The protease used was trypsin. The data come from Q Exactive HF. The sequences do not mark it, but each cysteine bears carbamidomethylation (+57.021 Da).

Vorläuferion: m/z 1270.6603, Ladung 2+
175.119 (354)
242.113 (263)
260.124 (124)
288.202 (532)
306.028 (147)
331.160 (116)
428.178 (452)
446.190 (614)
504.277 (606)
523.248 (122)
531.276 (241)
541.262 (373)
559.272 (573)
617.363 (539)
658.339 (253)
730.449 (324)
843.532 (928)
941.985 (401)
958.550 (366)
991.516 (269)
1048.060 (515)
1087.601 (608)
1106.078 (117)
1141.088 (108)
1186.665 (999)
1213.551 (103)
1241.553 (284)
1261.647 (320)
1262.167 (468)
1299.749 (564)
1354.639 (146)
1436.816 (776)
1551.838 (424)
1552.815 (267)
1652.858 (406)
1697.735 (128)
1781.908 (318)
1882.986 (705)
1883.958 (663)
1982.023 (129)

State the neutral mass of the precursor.
Computed: 2539.306 Da. Method: (m/z − 1.00728) × 2.

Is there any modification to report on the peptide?
No.

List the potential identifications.
TSAADLVTETDHLVEDLIISELR
Conf.: confident, 99%

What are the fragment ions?
1186.665 -> y10; 843.532 -> y7; 1436.816 -> y12; 1882.986 -> y16; 446.190 -> b5; 1087.601 -> y9; 504.277 -> y4; 559.272 -> b6; 1299.749 -> y11; 617.363 -> y5; 288.202 -> y2; 1048.060 -> y18^2; 1262.167 -> p-17^2; 428.178 -> b5-18; 1551.838 -> y13; 1652.858 -> y14; 941.985 -> y16^2; 541.262 -> b6-18; 958.550 -> y8; 175.119 -> y1; 730.449 -> y6; 1261.647 -> p-18^2; 1781.908 -> y15; 1241.553 -> b12; 991.516 -> y17^2; 242.113 -> b3-18; 658.339 -> b7; 531.276 -> a6; 1354.639 -> b13; 1982.023 -> y17; 260.124 -> b3; 331.160 -> b4; 1141.088 -> y20^2

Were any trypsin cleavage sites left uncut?
No site was missed.

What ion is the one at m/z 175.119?
For m/z 175.119, the assignment is y1: the last residue (R), charge 1+.